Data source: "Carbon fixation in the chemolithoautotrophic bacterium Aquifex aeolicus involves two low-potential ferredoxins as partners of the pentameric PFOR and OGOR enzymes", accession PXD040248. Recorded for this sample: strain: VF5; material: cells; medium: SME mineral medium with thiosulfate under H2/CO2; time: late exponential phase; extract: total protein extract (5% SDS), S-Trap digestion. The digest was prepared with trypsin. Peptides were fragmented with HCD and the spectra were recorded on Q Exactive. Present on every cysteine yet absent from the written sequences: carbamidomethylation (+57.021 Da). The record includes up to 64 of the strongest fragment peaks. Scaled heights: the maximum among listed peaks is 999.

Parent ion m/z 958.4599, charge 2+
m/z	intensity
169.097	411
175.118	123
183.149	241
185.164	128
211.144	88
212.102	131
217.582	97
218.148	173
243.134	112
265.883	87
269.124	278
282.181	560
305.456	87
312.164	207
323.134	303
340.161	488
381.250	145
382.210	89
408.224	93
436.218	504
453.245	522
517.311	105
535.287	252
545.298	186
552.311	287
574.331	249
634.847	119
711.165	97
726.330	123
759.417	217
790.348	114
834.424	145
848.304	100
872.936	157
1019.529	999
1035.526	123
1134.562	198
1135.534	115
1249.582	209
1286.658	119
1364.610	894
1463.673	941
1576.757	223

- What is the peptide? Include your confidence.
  {"GNPALVN(+0.98)DDPYGQGWIAK": "very strong, 98%"}

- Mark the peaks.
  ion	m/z
y2 +AK	218.148
y4 +WI	517.311
y5 +G	574.331
y7 +GQ	759.417
y9 +PY	1019.529
y10 +D	1134.562
y11 +D	1249.582
y12 +N(+0.98)	1364.610
y13 +V	1463.673
y14 +L	1576.757
y16++ +PA	872.936
b3 +GNP	269.124
b4 +A	340.161
b5 +L	453.245
b6 +V	552.311
b4-NH3	323.134
b5-NH3	436.218
b6-NH3	535.287
a4	312.164
internal PA	169.097
internal NP	212.102
internal PAL	282.181
internal PALV	381.250

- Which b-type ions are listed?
  b3, b4, b5 and b6.

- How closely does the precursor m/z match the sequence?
  We calculate m/z 958.4629, so the error is -3.1 ppm.